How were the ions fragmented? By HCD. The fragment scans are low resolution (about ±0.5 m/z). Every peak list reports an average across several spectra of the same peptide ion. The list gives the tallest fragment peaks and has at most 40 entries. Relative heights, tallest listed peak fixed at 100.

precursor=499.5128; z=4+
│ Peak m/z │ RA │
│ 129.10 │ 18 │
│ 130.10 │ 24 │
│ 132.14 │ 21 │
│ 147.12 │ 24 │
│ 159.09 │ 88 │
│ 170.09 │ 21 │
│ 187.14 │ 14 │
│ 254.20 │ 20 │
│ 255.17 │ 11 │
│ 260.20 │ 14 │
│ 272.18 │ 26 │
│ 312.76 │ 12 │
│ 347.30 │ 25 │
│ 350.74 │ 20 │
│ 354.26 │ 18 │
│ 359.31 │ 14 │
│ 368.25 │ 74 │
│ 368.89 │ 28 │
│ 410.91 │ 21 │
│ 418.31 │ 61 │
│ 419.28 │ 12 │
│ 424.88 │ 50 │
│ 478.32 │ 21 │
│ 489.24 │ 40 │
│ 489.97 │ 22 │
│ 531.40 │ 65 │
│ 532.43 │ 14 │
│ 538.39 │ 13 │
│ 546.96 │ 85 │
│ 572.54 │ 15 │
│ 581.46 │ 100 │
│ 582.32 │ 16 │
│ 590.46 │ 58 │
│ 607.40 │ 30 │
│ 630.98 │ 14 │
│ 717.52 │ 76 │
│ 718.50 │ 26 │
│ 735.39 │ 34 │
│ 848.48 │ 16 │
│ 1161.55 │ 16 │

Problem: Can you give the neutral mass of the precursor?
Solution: By the relation M = (m/z − 1.00728) × 4, M is 1994.022 Da.

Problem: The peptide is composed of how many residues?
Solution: It has 17 residues.

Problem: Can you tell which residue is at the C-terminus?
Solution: Lysine (K).

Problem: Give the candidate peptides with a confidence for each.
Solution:
1. RPSHEQLEDSVWLASLK (prob. 99%)

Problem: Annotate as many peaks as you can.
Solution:
mz,ion
129.10,y1-H2O or a1
130.10,y1-NH3
147.12,y1
159.09,imm. W
254.20,b2
260.20,y2
347.30,y3
368.25,b6^2+
418.31,y4
419.28,y4 M+1
424.88,b7^2+
478.32,b4
489.24,b8^2+ or b12^3+
531.40,y5
532.43,y5 M+1
546.96,b9^2+
581.46,y15^3+ or b10-H2O^2+
590.46,b10^2+
607.40,b5
630.98,y11^2+ or b11-H2O^2+
717.52,y6
718.50,y6 M+1
735.39,b6
848.48,b7
1161.55,b10-H2O

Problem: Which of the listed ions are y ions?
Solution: y1, y2, y3, y4, y5 and y6.

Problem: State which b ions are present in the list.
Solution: b2, b4, b5, b6, b7, b9 and b10.

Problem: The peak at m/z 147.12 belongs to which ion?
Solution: m/z 147.12 is assigned as y1, that is, the last residue (K), charge 1+.